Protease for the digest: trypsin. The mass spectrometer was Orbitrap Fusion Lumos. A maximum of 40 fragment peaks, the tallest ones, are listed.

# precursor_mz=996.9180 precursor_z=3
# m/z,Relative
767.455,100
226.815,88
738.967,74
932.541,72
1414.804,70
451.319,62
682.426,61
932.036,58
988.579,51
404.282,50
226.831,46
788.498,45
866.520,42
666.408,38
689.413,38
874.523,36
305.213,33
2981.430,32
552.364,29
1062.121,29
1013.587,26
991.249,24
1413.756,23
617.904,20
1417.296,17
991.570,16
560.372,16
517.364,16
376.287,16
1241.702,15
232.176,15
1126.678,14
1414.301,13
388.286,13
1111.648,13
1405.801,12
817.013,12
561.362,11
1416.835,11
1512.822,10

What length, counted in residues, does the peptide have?
Length: 19 residues.

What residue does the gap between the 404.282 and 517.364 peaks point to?
A gap of 113.082 fits leucine or isoleucine (L/I), residue mass 113.084.

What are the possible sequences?
(tmtpro)-VLGDK(tmtpro)IQ(deam)LVGDDLFVTNTK(tmtpro)
Assignment confidence: very strong, 99%

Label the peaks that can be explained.
m/z 451.319: y1+
m/z 552.364: y2+
m/z 666.408: y3+
m/z 767.455: y4+
m/z 866.520: y5+
m/z 1013.587: y6+
m/z 1126.678: y7+
m/z 1241.702: y8+
m/z 1413.756: y10+
m/z 1512.822: y11+
m/z 404.282: b1+
m/z 517.364: b2+
m/z 689.413: b4+
m/z 561.362: b5++
m/z 617.904: b6++
m/z 682.426: b7++
m/z 738.967: b8++
m/z 788.498: b9++
m/z 817.013: b10++
m/z 874.523: b11++
m/z 932.036: b12++
m/z 988.579: b13++
m/z 1062.121: b14++
m/z 1111.648: b15++
m/z 376.287: a1+
m/z 991.249: p-NH3+++
m/z 305.213: whole tag
m/z 932.541: b12++ isotope

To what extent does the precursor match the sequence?
Using the theoretical m/z of 996.9194, one obtains an error of -1.4 ppm.

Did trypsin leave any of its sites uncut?
1 missed: after K5.

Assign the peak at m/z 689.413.
Identity of m/z 689.413: b4+ - the first 4 residues (VLGD), charge 1+.

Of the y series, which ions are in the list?
y1, y2, y3, y4, y5, y6, y7, y8, y10 and y11.